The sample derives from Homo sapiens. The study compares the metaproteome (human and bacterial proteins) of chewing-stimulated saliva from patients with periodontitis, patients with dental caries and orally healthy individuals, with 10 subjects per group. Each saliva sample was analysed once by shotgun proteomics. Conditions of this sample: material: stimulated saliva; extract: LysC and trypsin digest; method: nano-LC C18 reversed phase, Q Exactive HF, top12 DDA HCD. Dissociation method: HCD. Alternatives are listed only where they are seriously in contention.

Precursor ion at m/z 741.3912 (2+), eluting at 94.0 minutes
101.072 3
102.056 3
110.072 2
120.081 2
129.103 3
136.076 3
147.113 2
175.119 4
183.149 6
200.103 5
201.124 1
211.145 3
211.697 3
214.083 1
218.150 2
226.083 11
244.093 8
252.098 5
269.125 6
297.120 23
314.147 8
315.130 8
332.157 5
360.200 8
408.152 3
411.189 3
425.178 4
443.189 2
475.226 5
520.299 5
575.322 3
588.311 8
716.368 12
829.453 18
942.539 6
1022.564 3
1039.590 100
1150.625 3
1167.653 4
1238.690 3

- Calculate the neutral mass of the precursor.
  1480.768 Da, calculated as (m/z − 1.00728) × 2.

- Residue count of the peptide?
  Residue count: 13.

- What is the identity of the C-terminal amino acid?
  R, that is, arginine.

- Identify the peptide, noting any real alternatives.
  ENAQPILQIDNAR (0.99)

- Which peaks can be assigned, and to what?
  101.072 = immonium Q; 102.056 = a1; 175.119 = y1; 183.149 = int(PI-CO); 200.103 = int(AQ); 211.145 = int(PI); 226.083 = b2-H2O; 244.093 = b2; 297.120 = b3-H2O; 314.147 = int(NAQ); 315.130 = b3; 360.200 = y3; 425.178 = b4-H2O; 443.189 = b4; 475.226 = y4; 520.299 = y9²⁺; 575.322 = y10-H2O²⁺; 588.311 = y5; 716.368 = y6; 829.453 = y7; 942.539 = y8; 1022.564 = y9-NH3; 1039.590 = y9; 1150.625 = y10-NH3; 1167.653 = y10; 1238.690 = y11

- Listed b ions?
  b2, b3 and b4.

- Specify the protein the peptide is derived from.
  Keratin, type I cytoskeletal 16 (KRT16, P08779), residues 184 to 196.

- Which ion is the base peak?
  What appears at m/z 1039.590 is y9, namely the last 9 residues (PILQIDNAR), charge 1+.

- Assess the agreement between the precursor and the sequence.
  A theoretical m/z of 741.3890 puts the error at +3.0 ppm.